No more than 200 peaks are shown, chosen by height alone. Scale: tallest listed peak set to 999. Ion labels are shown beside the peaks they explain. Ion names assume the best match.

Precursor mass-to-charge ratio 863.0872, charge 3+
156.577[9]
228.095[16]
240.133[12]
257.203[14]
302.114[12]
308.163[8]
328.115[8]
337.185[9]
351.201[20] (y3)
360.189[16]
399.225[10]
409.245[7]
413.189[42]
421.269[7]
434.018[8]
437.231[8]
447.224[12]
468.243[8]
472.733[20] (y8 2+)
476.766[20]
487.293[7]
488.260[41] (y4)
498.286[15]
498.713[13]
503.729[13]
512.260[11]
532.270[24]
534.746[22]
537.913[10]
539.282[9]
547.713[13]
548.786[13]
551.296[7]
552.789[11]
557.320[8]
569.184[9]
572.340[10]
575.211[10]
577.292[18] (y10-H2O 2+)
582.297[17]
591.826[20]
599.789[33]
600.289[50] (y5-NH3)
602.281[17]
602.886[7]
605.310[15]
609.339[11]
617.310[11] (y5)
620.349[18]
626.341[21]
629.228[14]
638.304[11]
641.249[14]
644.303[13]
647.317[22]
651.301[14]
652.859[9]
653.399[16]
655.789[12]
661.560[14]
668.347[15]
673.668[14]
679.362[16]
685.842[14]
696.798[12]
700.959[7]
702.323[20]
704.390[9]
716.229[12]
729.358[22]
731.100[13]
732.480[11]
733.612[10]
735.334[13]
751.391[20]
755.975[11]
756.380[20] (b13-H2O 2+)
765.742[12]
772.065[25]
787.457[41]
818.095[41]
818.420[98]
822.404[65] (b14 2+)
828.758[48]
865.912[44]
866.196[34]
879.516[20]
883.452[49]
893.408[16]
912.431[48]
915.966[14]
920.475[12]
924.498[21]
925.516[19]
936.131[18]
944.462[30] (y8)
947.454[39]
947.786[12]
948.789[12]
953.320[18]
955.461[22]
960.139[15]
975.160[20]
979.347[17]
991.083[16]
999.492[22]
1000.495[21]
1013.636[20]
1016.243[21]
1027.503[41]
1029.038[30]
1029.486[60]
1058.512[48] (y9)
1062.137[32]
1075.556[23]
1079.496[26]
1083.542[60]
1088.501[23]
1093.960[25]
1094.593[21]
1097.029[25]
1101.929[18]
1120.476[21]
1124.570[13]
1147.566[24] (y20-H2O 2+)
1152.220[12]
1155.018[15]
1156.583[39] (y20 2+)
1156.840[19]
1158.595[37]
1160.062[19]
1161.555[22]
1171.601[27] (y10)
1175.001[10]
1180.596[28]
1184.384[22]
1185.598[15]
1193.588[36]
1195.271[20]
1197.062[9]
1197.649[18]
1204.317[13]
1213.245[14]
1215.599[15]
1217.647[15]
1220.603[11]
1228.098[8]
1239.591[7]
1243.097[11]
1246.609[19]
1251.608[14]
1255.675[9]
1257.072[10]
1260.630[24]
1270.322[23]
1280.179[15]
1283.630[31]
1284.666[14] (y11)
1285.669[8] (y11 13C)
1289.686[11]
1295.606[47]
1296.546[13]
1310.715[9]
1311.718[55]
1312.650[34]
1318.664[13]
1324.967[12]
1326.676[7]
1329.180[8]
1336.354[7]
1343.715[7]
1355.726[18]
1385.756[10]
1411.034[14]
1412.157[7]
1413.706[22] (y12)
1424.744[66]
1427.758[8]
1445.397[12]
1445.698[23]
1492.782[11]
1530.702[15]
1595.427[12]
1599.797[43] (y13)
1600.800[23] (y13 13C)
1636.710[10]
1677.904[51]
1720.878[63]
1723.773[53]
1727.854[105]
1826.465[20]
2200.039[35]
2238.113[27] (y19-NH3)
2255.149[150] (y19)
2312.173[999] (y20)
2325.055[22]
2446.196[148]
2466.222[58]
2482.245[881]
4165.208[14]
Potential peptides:
  (+57.02)-SMGGKEDLIWELLNQAQEHFGK (confidence 0.25)
  another sequence or form (confidence 0.75)

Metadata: Species of origin: Homo sapiens. Protease: trypsin. Spectra were acquired on maXis.